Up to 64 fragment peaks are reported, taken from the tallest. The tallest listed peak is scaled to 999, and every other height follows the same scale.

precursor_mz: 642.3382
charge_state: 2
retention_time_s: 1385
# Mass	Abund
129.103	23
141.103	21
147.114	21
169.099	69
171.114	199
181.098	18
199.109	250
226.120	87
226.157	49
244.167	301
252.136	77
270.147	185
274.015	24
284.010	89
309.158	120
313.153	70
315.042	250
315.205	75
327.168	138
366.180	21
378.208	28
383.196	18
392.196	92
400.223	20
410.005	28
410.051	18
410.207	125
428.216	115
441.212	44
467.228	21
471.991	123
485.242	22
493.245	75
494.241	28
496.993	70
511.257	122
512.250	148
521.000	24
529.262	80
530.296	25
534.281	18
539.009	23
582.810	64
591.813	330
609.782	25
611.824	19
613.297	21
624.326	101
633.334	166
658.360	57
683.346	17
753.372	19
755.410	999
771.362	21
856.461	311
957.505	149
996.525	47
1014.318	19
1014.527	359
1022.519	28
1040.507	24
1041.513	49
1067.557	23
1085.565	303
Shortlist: {"TPAGTTPGASQAPK": "confident"}
Modifications: none
Elemental formula: C54H90N16O20
Calculated mass: 1282.6517 Da
Mass error: +7.9 ppm
Intensity explained: 81%
Bond coverage: 12 of 13
Source protein: Mitotic interactor and substrate of PLK1 (MISP, Q8IVT2)
Location: 219-232
Neutral mass: 1282.662 Da
Residues the ladder does not order: S10-Q11
Peak labels: [(147.114, "y1"), (244.167, "y2"), (315.205, "y3"), (530.296, "y5"), (658.360, "y7"), (755.410, "y8"), (378.208, "y8^2"), (856.461, "y9"), (957.505, "y10"), (1014.527, "y11"), (1085.565, "y12"), (591.813, "y13^2"), (199.109, "b2"), (270.147, "b3"), (327.168, "b4"), (428.216, "b5"), (529.262, "b6"), (683.346, "b8"), (1040.507, "b12"), (129.103, "y1-18"), (226.157, "y2-18"), (996.525, "y11-18"), (1067.557, "y12-18"), (534.281, "y12-18^2"), (582.810, "y13-18^2"), (181.098, "b2-18"), (252.136, "b3-18"), (309.158, "b4-18"), (410.207, "b5-18"), (511.257, "b6-18"), (171.114, "a2"), (400.223, "a5"), (633.334, "parent-18^2"), (141.103, "PA-28 internal"), (169.099, "PA internal"), (226.120, "PAG internal"), (313.153, "PGAS internal"), (441.212, "PGASQ internal"), (512.250, "PGASQA internal")]

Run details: Organism(s): Homo sapiens. Fragmentation by HCD.